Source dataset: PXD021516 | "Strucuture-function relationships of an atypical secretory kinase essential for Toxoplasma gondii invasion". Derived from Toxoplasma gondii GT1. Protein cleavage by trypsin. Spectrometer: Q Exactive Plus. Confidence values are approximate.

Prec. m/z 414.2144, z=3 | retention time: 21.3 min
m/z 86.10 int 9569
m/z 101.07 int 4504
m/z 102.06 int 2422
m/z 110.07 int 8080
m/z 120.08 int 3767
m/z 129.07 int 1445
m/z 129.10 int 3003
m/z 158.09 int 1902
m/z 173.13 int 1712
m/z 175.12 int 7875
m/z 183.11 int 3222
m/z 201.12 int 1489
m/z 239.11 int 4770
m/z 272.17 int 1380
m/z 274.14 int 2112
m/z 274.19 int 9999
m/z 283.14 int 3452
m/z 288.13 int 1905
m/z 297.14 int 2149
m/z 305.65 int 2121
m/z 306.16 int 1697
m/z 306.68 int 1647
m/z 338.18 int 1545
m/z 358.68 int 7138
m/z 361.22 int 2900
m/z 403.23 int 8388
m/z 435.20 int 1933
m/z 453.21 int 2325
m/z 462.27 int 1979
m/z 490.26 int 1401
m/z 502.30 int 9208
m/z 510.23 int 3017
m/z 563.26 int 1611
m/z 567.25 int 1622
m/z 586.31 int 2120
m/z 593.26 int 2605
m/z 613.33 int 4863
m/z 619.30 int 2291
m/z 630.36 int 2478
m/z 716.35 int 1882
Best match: HTVDGTQVEVR, 99%
Formula: C51H85N17O19
Precursor error: +0.5 ppm
Bond coverage: 9 of 10
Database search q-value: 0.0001
Residues the ladder does not order: H1-T2
Interpreted peaks:
274.19 → y2+
502.30 → y4+
403.23 → y3+
110.07 → immonium H
175.12 → y1+
613.33 → y5-NH3+
239.11 → b2+
101.07 → immonium Q
183.11 → internal TV-H2O
510.23 → b5+
593.26 → b6-H2O+
630.36 → y5+
102.06 → immonium E
453.21 → b4+
297.14 → b6-H2O++
435.20 → b4-H2O+
158.09 → y1-NH3+
173.13 → internal TV-CO
306.68 → y5-H2O++
338.18 → b3+
201.12 → internal TV